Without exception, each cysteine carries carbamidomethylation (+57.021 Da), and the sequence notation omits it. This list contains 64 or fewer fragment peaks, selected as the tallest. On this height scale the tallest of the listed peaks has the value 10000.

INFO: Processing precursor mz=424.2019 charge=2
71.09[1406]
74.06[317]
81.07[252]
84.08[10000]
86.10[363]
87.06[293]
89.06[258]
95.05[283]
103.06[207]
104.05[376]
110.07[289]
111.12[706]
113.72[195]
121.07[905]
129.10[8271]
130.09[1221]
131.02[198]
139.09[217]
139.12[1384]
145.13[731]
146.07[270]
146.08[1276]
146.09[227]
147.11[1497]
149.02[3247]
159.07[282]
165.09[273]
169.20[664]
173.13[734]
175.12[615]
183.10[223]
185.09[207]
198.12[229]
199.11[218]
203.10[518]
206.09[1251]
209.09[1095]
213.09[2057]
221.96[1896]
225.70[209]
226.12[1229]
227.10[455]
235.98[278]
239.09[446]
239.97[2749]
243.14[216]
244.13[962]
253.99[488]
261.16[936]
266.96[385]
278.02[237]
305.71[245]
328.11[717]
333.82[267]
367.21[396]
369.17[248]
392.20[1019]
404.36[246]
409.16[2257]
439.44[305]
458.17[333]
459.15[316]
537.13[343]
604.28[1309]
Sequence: KDPDMNK
Estimated probability: 90%
Mods: none; Calculated monoisotopic mass: 846.3906 Da; Precursor error: -1.5 ppm; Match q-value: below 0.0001; Source protein: Antigen Sm21.7 (SM21.7, P32070); Species: Schistosoma mansoni; Order taken from the database: K1-D2, P3-D4
Assigned peaks: 147.11 = y1 +K | 261.16 = y2 +N | 392.20 = y3 +M | 604.28 = y5 +PD | 244.13 = b2 +KD | 129.10 = y1-H2O | 130.09 = y1-NH3 | 226.12 = b2-H2O | 227.10 = b2-NH3 | 84.08 = K-NH3 immonium | 87.06 = N immonium | 104.05 = M immonium

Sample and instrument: Sample from Schistosoma mansoni. Sample details: material: male head; time: adult, 45 days after mouse infection; sex: male. Enzyme used for proteolysis: trypsin.